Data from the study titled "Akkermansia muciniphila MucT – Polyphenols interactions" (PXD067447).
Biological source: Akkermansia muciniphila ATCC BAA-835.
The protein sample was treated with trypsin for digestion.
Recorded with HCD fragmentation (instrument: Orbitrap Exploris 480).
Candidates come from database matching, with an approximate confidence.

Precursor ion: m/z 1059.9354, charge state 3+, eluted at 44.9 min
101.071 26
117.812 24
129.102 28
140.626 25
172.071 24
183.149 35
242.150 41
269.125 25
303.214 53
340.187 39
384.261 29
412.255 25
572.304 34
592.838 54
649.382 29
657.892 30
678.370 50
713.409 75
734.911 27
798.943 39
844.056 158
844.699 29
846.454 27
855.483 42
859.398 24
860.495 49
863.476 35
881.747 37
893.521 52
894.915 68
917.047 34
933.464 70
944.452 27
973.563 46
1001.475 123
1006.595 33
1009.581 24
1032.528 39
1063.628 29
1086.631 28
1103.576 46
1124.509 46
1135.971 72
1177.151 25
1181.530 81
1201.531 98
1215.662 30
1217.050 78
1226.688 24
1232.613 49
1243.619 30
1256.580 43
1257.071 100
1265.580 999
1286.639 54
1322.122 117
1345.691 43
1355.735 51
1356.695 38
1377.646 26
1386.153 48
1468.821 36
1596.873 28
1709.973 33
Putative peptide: AGLGLVDAKKLVEGTPAVILEAVSKDEANAAK
Certainty: 90%
Mods: none
Molecular formula: C140H241N37O46
Mass error: +5.9 ppm
Share of listed intensity explained: 14%
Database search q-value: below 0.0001
Species: Akkermansia muciniphila
Neutral mass: 3176.784 Da
Peak labels:
  933.46 y(9)
  1032.53 y(10)
  1103.58 y(11)
  1232.61 y(12)
  1345.69 y(13)
  863.48 y(17)^2
  1177.15 y(23)^2
  1468.82 y(29)^2
  242.15 b(3)
  412.26 b(5)
  917.05 b(19)^2
  129.10 y(1)-H2O
  101.07 a(2)
  384.26 a(5)
Looks chimeric with: GNPLELLRLGYELQLPANMDNVAYYGRGPEENYADRK/4 at m/z 1060.53, with b(2) 172.07, b(3) 269.13, y(2) 303.21, b(8) 893.52, b(10) 1063.63, b(11) 1226.69, b(12) 1355.74, b(14) 1596.87